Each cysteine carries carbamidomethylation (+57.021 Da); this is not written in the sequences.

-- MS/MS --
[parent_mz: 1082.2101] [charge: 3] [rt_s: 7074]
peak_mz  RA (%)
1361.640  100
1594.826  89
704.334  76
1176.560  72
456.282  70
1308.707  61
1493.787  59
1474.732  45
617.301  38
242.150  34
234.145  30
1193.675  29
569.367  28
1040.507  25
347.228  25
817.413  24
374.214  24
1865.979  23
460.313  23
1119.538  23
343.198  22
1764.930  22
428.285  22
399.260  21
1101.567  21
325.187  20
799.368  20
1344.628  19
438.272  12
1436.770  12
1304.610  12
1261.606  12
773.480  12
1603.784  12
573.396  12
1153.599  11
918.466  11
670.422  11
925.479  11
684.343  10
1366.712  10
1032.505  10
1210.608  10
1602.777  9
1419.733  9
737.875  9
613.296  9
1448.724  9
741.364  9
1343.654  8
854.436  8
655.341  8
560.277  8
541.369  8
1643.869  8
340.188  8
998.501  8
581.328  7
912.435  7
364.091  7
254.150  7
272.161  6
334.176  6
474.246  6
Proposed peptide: VAAPLECLADLGVGYLQLGQGSNTLSGGEAQR, very high
Modifications: only the fixed ones | Error: -3.4 ppm | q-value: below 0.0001 | From protein: UvrABC system protein A (uvrA, Q1D9R5) | Residues: 1619-1650 | Residues whose order the peaks leave open: V1-A3, P4-E6, V13-G14, Y15-L16, G28-E29, A30-R32
Peak assignments: y14 at 1361.640, y7 at 704.334, y12 at 1176.560, y15 at 1474.732, y6 at 617.301, b3 at 242.150, b10 at 1040.507, y8 at 817.413, y3 at 374.214, b18-18 at 1865.979, y11 at 1119.538, y14-17 at 1344.628, y13 at 1304.610, y16 isotope at 1603.784, b11 at 1153.599, y9 at 918.466, b9 at 925.479, b14 at 1366.712, y10 at 1032.505, b12 at 1210.608, y16 at 1602.777, y15^2+ at 737.875, b7 at 741.364, b8 at 854.436, y5 at 560.277, int PLE at 340.188, b6 at 581.328, int GYL at 334.176
Another precursor seems to contribute: ALITGITGQDGSYLAELLLSK [z=2] - y2 at 234.145, y3 at 347.228, b4 at 399.260, b5 at 456.282, y4 at 460.313, b6 at 569.367, y5 at 573.396, y7 at 773.480, y11 at 1193.675, y12 at 1308.707, y13 at 1436.770, y14 at 1493.787, y15 at 1594.826, y17 at 1764.930

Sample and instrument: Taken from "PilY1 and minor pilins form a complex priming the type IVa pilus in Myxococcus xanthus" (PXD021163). The origin of the sample is Myxococcus xanthus DK 1622. Sample conditions: strain: DK1622 derivative. The enzyme used for digestion was trypsin. The data come from Q Exactive.